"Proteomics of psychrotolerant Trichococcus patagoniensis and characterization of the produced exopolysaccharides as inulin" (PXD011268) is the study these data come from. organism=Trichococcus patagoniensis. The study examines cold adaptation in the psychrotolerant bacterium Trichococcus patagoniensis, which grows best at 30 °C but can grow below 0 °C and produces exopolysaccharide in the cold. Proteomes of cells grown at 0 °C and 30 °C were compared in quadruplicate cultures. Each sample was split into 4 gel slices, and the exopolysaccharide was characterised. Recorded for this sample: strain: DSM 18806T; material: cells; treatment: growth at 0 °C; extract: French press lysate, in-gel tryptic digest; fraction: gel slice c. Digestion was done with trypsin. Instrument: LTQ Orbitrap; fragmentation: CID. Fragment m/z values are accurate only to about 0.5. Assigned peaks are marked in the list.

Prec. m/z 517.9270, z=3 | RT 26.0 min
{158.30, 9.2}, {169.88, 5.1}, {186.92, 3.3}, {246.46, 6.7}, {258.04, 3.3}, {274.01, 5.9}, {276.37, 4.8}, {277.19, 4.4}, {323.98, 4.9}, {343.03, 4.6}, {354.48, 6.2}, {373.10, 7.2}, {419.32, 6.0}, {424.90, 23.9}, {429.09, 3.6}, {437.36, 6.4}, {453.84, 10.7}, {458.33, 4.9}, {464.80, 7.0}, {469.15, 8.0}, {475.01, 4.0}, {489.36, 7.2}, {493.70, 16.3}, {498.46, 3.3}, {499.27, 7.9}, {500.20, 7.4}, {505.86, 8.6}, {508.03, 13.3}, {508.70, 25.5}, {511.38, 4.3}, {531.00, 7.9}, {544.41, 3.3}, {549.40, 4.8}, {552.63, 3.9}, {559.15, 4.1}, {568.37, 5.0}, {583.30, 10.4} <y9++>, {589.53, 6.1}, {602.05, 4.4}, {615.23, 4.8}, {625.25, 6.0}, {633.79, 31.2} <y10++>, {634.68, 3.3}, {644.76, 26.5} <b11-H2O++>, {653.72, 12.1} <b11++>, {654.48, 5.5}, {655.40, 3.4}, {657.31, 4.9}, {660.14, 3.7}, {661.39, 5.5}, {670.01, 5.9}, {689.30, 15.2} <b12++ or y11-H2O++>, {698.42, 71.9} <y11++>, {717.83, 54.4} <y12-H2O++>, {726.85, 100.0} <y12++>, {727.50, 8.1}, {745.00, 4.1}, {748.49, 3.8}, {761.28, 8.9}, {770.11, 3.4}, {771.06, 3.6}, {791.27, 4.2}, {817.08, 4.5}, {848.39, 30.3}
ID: VGETEFIC[+57.0215]RVDAR (prob. 99%)
Mass error: +5.2 ppm
Intensity explained: 45%
Bonds covered: 5 of 12
Protein's organism: Trichococcus patagoniensis
Observed mass: 1550.759 Da
Residues the ladder does not order: E5-D11, A12-R13